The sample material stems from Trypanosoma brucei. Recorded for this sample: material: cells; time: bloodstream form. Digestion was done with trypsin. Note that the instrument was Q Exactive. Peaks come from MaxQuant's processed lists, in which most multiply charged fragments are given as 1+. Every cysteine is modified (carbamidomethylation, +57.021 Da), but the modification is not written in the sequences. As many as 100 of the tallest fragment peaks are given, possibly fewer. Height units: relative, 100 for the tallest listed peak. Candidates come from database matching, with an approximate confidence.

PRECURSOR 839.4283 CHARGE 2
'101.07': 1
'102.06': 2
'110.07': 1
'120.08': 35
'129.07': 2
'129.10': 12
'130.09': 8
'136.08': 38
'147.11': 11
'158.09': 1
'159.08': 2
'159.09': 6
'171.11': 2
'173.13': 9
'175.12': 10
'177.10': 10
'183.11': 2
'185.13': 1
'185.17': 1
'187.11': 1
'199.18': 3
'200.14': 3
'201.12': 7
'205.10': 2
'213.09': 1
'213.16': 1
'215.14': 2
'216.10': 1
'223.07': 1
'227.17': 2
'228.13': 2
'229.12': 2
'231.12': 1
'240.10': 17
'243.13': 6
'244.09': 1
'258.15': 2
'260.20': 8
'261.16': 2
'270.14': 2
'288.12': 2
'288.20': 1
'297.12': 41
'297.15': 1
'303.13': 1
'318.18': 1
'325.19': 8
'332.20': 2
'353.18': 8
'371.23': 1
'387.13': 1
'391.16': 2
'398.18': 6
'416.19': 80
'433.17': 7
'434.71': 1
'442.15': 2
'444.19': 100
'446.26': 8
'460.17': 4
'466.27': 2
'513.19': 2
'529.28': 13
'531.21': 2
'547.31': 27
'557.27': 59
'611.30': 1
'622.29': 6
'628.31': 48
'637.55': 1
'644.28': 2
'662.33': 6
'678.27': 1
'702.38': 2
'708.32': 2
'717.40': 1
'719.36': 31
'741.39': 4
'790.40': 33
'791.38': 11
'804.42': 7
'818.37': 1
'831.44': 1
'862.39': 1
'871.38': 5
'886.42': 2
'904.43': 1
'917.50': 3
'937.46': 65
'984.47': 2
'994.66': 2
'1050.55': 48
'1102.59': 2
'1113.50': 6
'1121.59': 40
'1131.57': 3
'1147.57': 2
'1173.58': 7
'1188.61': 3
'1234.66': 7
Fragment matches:
101.07,Q immonium
102.06,E immonium
120.08,F immonium
129.07,int AG
129.10,y1-H2O
130.09,y1-NH3
147.11,y1
159.08,int TG
177.10,int GF-CO
185.13,int LA
205.10,int GF
215.14,int EI-CO
223.07,b2-NH3
240.10,b2
243.13,int EI
244.09,int AGD
260.20,y2
261.16,int FL
288.12,int TGE
297.12,b3
318.18,int GFL
332.20,int FLA
371.23,y3-H2O
391.16,int FAGD
416.19,a4
444.19,b4
446.26,y4
529.28,a5
547.31,y5
557.27,b5
628.31,b6
662.33,y6
719.36,y7
741.39,b7
790.40,y8
937.46,y9
1050.55,y10
1121.59,y11
First choice: [Gln->pyro-Glu]-QQGFLALFAGDTGEIK
Confidence in the match: almost certain
Close rivals: -
PTMs: cyclisation to pyroglutamate on the N-terminus
Calculated monoisotopic mass: 1676.8410 Da
Precursor mass error: +0.6 ppm
Explained intensity: 76%
Cleavages seen: 13 of 15
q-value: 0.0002
From protein: RuvB-like helicase (Tb04.29M18.640, Q583J3)
Position in protein: 255-270
Taxon: Trypanosoma brucei